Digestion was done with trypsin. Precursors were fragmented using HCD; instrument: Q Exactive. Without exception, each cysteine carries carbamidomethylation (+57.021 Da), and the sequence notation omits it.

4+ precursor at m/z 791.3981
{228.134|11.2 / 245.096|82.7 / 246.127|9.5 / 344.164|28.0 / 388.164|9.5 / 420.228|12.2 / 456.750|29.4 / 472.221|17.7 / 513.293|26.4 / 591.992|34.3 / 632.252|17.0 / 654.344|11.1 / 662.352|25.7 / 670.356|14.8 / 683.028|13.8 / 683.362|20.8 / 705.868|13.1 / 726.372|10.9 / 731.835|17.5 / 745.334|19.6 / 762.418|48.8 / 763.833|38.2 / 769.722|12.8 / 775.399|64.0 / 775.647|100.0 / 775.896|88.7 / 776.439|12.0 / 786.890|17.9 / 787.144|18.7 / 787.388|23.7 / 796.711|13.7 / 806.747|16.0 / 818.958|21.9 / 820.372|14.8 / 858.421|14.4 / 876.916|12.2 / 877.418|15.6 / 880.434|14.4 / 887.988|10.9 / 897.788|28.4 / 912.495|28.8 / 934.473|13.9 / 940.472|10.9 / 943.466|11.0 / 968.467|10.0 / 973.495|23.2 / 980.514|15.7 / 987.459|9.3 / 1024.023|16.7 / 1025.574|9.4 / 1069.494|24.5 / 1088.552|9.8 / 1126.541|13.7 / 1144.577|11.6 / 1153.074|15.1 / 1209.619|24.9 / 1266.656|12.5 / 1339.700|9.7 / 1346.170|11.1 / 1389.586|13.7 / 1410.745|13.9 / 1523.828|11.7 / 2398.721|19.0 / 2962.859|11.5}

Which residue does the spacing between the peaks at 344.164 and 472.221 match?
The interval measures 128.057 and matches glutamine (Q), residue mass 128.059.

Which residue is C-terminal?
Lysine (K)

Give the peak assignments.
y3 420.228, y5 662.352, y7 912.495, y7(2+) 456.750, y8 1025.574, y8(2+) 513.293, y12 1339.700, y12(2+) 670.356, y13 1410.745, y13(2+) 705.868, y14 1523.828, y14(2+) 762.418, y15(2+) 818.958, y16(3+) 591.992, y18(2+) 980.514, y19(2+) 1024.023, y19(3+) 683.028, y20(2+) 1088.552, y21(2+) 1153.074, y22(2+) 1209.619, y22(3+) 806.747, y24(2+) 1346.170, y24(3+) 897.788, y25(3+) 940.472, y26(3+) 973.495, b2 245.096, b3 344.164, b4 472.221, b5 632.252, b6 745.334, b7 858.421, b8 987.459, b12 1389.586, b13(2+) 763.833, b14(2+) 820.372, b15(2+) 876.916, b20(2+) 1069.494, b22(3+) 796.711, b24(3+) 877.418, b26(3+) 968.467, y21-NH3(2+) 1144.577, precursor-CH4SO(4+) 775.399, precursor-H2O(4+) 786.890, precursor-NH3(4+) 787.144, int. VQ 228.134, int. VQC 388.164, y19(3+) isotope 683.362, precursor-CH4SO(4+) isotope 775.647, precursor-CH4SO(4+) 2nd isotope 775.896, precursor-NH3(4+) isotope 787.388

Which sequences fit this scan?
PM[Oxidation]VQCIIEESGEHIIAGAGELHLEICLK (prob. 0.98)